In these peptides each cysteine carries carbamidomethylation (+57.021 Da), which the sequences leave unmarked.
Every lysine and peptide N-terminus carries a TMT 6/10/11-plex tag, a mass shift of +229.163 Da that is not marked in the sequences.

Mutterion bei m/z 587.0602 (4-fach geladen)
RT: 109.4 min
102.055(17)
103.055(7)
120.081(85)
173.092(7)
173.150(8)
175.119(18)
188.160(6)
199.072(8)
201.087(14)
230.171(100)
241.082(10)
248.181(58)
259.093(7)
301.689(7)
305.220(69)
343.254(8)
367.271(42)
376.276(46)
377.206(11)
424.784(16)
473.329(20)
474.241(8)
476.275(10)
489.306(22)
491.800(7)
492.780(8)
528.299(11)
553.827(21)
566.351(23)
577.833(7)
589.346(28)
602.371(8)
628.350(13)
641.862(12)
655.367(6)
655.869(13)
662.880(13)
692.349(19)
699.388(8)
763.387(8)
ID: M[+15.9949]VSEAEEFAEEDKK
Certainty: 0.99
Chemical formula: C93[13C]12H168N19[15N]3O35S; Theoretical neutral mass: 2344.2077 Da; Error: +1.7 ppm; Intensity explained: 57%; Cleavages seen: 11 of 13; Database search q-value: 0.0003; From protein: Heat shock protein 70 (EMIHUDRAFT_442092, R1F8P6); Taxon: Emiliania huxleyi; Order taken from the database: S3-E4
Fragment assignments: {"376.276": "y1", "367.271": "y2++", "424.784": "y3++", "489.306": "y4++", "553.827": "y5++", "589.346": "y6++", "662.880": "y7++", "377.206": "b1", "476.275": "b2", "692.349": "b4", "763.387": "b5", "628.350": "b4-CH4SO", "699.388": "b5-CH4SO", "102.055": "immonium E", "120.081": "immonium F", "230.171": "cleaved tag"}

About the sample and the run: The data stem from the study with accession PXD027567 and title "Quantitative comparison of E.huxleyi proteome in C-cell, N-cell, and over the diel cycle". The sample material stems from Emiliania huxleyi. Protein cleavage by trypsin. Precursors were fragmented using HCD; instrument: Q Exactive HF.